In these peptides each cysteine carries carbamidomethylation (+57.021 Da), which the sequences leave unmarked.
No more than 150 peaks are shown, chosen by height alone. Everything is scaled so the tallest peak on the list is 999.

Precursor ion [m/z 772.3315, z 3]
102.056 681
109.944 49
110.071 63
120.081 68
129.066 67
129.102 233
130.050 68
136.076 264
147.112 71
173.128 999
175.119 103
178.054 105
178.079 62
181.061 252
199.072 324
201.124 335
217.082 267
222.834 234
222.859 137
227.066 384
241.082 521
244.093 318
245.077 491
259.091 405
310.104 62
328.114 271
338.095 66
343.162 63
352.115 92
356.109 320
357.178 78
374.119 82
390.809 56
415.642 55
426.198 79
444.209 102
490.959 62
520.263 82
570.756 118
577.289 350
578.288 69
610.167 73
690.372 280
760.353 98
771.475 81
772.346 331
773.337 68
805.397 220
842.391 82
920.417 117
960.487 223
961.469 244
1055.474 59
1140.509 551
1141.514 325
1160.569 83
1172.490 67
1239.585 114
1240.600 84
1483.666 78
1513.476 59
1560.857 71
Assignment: EDEEESLNEVGYDDIGGCRK with an M+1 precursor (85%)
Intensity explained: 66%
Bond coverage: 10 of 19
Protein match: Transitional endoplasmic reticulum ATPase (VCP, P55072)
Taxon: Homo sapiens
Measured neutral mass: 2313.973 Da (M+1 peak)
Order taken from the database: E1-D2, E4-E9, G11-Y12, G17-R19
Interpreted peaks: 147.11: y1, 520.26: y4, 577.29: y5, 690.37: y6, 805.40: y7, 920.42: y8, 1140.51: y10, 570.76: y10++, 1239.59: y11, 245.08: b2, 374.12: b3, 129.10: y1-H2O, 227.07: b2-H2O, 356.11: b3-H2O, 102.06: a1, 217.08: a2, 173.13: SL-CO internal, 201.12: SL internal, 241.08: EE-H2O internal, 244.09: NE internal, 259.09: EE internal, 343.16: NEV internal, 357.18: LNE internal, 444.21: ESLN internal, 136.08: imm Y, 578.29: y5 iso1, 1141.51: y10 iso1

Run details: The sample originates from Homo sapiens. Recorded for this sample: material: colon tissue; method: LC-MS/MS, Q Exactive HF. Proteins were cut into peptides with trypsin. The technique used to fragment the peptides was HCD.